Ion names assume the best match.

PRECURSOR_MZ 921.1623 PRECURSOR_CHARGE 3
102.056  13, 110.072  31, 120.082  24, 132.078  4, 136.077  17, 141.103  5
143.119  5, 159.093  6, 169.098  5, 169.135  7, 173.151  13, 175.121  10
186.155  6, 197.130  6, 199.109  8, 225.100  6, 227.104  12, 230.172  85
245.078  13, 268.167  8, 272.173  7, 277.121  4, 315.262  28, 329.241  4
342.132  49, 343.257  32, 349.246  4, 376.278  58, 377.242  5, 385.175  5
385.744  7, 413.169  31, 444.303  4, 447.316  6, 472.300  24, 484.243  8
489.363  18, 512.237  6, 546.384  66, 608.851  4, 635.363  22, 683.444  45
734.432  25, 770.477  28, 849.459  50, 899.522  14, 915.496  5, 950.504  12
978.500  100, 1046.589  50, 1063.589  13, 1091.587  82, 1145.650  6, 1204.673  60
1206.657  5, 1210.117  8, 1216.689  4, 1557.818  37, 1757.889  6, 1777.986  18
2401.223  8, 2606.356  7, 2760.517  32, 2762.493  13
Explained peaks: y1 = 376.278 | y2 = 489.363 | y3 = 546.384 | y4 = 683.444 | y5 = 770.477 | y5 2+ = 385.744 | y6 = 899.522 | y7 = 1046.589 | y8 = 1145.650 | y9 = 1216.689 | y9 2+ = 608.851 | y12 = 1557.818 | y19 2+ = 1210.117 | b1 = 343.257 | b2 = 472.300 | b3 = 635.363 | b4 = 734.432 | b5 = 849.459 | b6 = 978.500 | b7 = 1091.587 | b8 = 1204.673 | y19-H2O = 2401.223 | a1 = 315.262 | a2 = 444.303 | a6 = 950.504 | a7 = 1063.589 | precursor-NH3 3+ = 915.496 | internal-PE-CO = 199.109 | internal-SH = 225.100 | internal-PE = 227.104 | internal-DE = 245.078 | internal-FE = 277.121 | internal-PED = 342.132 | internal-PEDA = 413.169 | internal-PEDAV = 512.237 | immonium E = 102.056 | immonium H = 110.072 | immonium F = 120.082 | immonium Y = 136.077 | whole tag = 230.172
Candidate: [TMT6plex]-LEYVDELLPEDAVFESHGIK[TMT6plex]
Estimated confidence: firm
PTMs: a TMT 6/10/11-plex tag on the N-terminus and a TMT 6/10/11-plex tag on K20
Formula: C121[13C]8H199N25[15N]2O39
Precursor error: +0.8 ppm
Intensity explained: 85%
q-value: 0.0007
From protein: Iron-binding protein IscA (iscA, Q0KCH0)
Measured neutral mass: 2760.465 Da
Order taken from the database: P9-D11

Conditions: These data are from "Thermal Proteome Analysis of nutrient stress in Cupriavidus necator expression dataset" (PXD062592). Sample species: Cupriavidus necator H16. Sample details: strain: H16; material: cells. The enzyme used for digestion was trypsin. Which instrument? Q Exactive. The peak lists were processed by MaxQuant, which moves fragments of known charge to their 1+ m/z.